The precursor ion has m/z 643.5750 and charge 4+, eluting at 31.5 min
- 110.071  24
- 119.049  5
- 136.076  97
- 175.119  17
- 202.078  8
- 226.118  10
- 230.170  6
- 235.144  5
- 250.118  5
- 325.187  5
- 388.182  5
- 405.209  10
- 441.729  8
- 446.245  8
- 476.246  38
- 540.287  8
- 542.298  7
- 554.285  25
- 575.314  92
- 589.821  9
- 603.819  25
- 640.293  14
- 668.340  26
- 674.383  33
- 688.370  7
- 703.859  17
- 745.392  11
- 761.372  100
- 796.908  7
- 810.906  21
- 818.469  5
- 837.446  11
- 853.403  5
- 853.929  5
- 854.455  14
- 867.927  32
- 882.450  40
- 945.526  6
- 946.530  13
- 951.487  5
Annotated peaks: {"immonium H": 110.071, "immonium Y": 136.076, "y1": 175.119, "internal PQ": 226.118, "intact tag": 230.170, "internal PQV": 325.187, "y3-NH3": 388.182, "y3": 405.209, "b6 2+": 441.729, "b2": 446.245, "y4": 476.246, "b8 2+": 554.285, "y5": 575.314, "b9 2+": 603.819, "internal PQVEAD": 640.293, "b10 2+": 668.340, "y6": 674.383, "b4": 688.370, "b11 2+": 703.859, "b5": 745.392, "b12 2+": 761.372, "b13 2+": 810.906, "y7": 837.446, "a6": 854.455, "b14 2+": 867.927, "b6": 882.450, "y8": 951.487}
Peptide: [TMT6plex]-TDLEGHPQVEADVNYVVATER, 99%
Modified residues: a TMT 6/10/11-plex tag on the N-terminus | Chemical formula: C108[13C]4H176N29[15N]O39 | Monoisotopic mass: 2570.2816 Da | Error: -4.1 ppm | Bonds covered: 16 of 20 | Neutral mass: 2570.271 Da

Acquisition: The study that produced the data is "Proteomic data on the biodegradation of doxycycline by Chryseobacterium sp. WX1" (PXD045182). This one is from Chryseobacterium sp. P567. Sample details: strain: WX1; material: cells; time: 24 h; medium: doxycycline degradation medium. Digestion protease: trypsin. Spectra from Orbitrap Exploris 480, fragmentation method HCD.